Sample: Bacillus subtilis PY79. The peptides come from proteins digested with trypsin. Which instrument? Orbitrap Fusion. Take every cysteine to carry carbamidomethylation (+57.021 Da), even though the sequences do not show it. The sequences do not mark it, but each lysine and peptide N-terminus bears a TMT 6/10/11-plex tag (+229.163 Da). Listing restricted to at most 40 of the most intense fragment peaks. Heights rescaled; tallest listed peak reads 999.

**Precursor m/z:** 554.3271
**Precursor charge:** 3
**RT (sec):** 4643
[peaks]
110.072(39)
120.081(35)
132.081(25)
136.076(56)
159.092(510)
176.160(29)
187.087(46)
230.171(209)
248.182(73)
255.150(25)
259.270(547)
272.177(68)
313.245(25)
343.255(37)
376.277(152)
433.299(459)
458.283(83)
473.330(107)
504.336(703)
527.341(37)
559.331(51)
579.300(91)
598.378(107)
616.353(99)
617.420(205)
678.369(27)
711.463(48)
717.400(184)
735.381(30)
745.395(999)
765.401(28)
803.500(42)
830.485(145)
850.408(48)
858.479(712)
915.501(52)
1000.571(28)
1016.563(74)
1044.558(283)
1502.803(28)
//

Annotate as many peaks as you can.
159.092 -> Imm-W; 230.171 -> tag ion; 343.255 -> b1; 376.277 -> y1; 433.299 -> y2; 458.283 -> b2; 504.336 -> y3; 559.331 -> b3; 616.353 -> b4; 617.420 -> y4; 717.400 -> a5; 745.395 -> b5; 803.500 -> y5; 830.485 -> a6; 858.479 -> b6; 1016.563 -> a7; 1044.558 -> b7

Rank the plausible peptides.
LDTGEIWIAGK, firm